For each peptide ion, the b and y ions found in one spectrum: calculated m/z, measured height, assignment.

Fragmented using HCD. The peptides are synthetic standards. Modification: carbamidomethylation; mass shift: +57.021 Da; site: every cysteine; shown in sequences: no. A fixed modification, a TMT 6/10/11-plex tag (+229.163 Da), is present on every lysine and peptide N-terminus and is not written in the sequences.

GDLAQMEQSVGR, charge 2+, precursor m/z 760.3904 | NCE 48
175.1190 35 y1
232.1404 13 y2
287.1917 10 b1
331.2088 9 y3
402.2186 100 b2
418.2408 8 y4
515.3027 46 b3
546.2994 12 y5
586.3398 54 b4
675.3420 3 y6
714.3984 53 b5
806.3825 3 y7
845.4388 12 b6
974.4814 7 b7
1005.4782 4 y9
1118.5623 10 y10

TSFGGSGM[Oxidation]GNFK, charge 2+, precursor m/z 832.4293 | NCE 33
331.2179 100 b1
376.2757 93 y1
418.2499 73 b2
523.3442 41 y2
565.3184 50 b3
622.3398 28 b4
623.8080 2 y10++
637.3871 14 y3
667.3240 1 y11++
679.3613 20 b5
694.4086 44 y4
766.3933 24 b6
823.4147 59 b7
841.4440 4 y5
898.4654 6 y6
970.4501 6 b8
985.4974 3 y7
1027.4716 2 b9
1042.5189 4 y8
1099.5404 11 y9
1141.5145 6 b10
1246.6088 6 y10
1288.5830 4 b11
1333.6407 7 y11

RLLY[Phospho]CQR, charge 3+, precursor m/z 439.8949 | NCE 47
175.1190 82 y1
193.6393 100 b1++
232.1077 1 y3++
250.1813 23 b2++
303.1775 22 y2
306.7234 68 b3++
386.2713 11 b1
428.2382 16 b4++
463.2082 27 y3
499.3554 3 b2
508.2535 1 b5++
572.2828 1 b6++
612.4395 4 b3
706.2379 11 y4
819.3219 5 y5
932.4059 3 y6

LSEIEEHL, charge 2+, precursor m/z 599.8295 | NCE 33
269.1608 59 y2
343.2543 6 b1
398.2034 13 y3
430.2863 2 b2
527.2460 4 y4
534.2822 69 b7++
559.3289 21 b3
640.3301 3 y5
672.4130 22 b4
801.4556 49 b5
930.4982 100 b6

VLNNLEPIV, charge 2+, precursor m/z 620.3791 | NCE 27
231.1703 3 y2
328.2231 60 y3
442.3227 1 b2
457.2657 5 y4
556.3656 2 b3
670.4086 12 b4
783.4926 10 b5
911.5197 3 y8
912.5352 100 b6

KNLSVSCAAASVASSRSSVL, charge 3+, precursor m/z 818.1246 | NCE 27
407.7812 6 b3++
451.2972 19 b4++
500.8314 25 b5++
544.3474 19 b6++
624.3627 25 b7++
659.8813 62 b8++
695.3998 75 b9++
730.9184 69 b10++
735.3995 25 y7
774.4344 100 b11++
806.4366 50 y8
823.9686 19 b12++
859.4872 25 b13++
903.0032 6 b14++
905.5051 19 y9
992.5371 38 y10
1063.5742 25 y11
1134.6113 19 y12
1205.6484 6 y13
1452.7111 6 y15

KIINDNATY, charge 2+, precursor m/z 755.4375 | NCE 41
182.0812 11 y1
283.1288 6 y2
464.3232 13 b4++
521.8367 100 b5++
578.8582 40 b6++
587.4281 22 b1
614.3767 5 b7++
700.5121 8 b2
813.5963 3 b3
927.6392 3 b4
1042.6661 6 b5
1156.7090 4 b6

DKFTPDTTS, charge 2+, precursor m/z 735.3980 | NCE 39
106.0499 2 y1
207.0975 8 y2
308.1452 1 y3
345.1971 31 b1
475.7892 35 b4++
520.2249 5 y5
524.3156 3 b5++
581.8290 100 b6++
632.3529 9 b7++
682.8768 4 b8++
702.4550 8 b2
849.5234 10 b3
950.5712 6 b4
1125.5989 3 y8
1162.6509 4 b6

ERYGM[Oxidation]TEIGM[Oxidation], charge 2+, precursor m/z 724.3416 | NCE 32
166.0532 42 y1
223.0747 64 y2
336.1588 17 y3
359.2128 14 b1
441.7207 4 b5++
492.2445 5 b6++
515.3139 10 b2
556.7658 100 b7++
613.3079 48 b8++
641.8186 40 b9++
678.3773 5 b3
735.3987 6 b4
882.4341 4 b5
983.4818 4 b6
1112.5244 35 b7
1282.6299 7 b9

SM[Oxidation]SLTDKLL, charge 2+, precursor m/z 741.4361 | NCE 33
317.2022 25 b1
464.2376 9 b2
551.2697 6 b3
602.4438 100 y3
619.3467 30 b7++
664.3537 9 b4
675.8888 64 b8++
717.4708 14 y4
765.4014 4 b5
818.5185 18 y5
880.4283 48 b6
931.6025 11 y6
1018.6346 12 y7
1165.6699 5 y8

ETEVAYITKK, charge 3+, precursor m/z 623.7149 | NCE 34
359.2128 76 b1
367.2704 21 y2++
376.2757 78 y1
417.7943 55 y3++
460.2605 20 b2
474.3363 48 y4++
555.8680 58 y5++
589.3031 65 b3
591.3865 50 y6++
640.9208 72 y7++
688.3715 50 b4
705.4421 23 y8++
747.4344 38 b9++
755.9659 100 y9++
759.4086 70 b5
834.5813 49 y3
922.4719 40 b6
947.6653 20 y4
1035.5560 13 b7
1110.7288 7 y5
1181.7659 17 y6